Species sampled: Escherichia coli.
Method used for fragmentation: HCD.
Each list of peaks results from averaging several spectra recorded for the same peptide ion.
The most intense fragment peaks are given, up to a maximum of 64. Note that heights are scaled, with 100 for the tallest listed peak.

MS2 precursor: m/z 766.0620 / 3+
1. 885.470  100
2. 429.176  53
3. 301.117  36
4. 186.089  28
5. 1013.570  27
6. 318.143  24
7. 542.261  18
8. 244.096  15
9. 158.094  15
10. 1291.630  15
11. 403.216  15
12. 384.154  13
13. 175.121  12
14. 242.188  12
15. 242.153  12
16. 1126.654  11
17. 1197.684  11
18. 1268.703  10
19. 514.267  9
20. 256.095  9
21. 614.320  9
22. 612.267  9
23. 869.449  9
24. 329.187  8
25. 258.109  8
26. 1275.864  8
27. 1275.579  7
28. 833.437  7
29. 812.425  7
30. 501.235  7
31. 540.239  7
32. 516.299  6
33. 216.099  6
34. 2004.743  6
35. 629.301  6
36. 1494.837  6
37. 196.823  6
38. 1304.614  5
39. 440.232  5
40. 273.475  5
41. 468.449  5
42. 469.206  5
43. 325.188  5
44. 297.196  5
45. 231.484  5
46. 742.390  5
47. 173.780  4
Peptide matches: {"[Carbamidomethyl]-AGDQIQSGVDAAIKPGNTLPMR": "99%"}
Calculated monoisotopic mass: 2295.1641 Da; Explained intensity: 67%; Backbone bonds with an ion: 11 of 21; Protein match: Large ribosomal subunit protein uL2 (rplB, P60422); Order not fixed by the main ion series: A1-G2, Q6-A11, P15-T18, P20-M21
What each peak is: 175.121 -> y1, 403.216 -> y3, 516.299 -> y4, 885.470 -> y8, 1013.570 -> y9, 1126.654 -> y10, 1197.684 -> y11, 186.089 -> b2, 301.117 -> b3, 429.176 -> b4, 542.261 -> b5, 869.449 -> y17-NH3^2+, 158.094 -> a2, 514.267 -> a5, 216.099 -> int(QS), 242.153 -> int(QI), 242.188 -> int(IK), 244.096 -> int(DQ), 258.109 -> int(DAA), 329.187 -> int(IQS)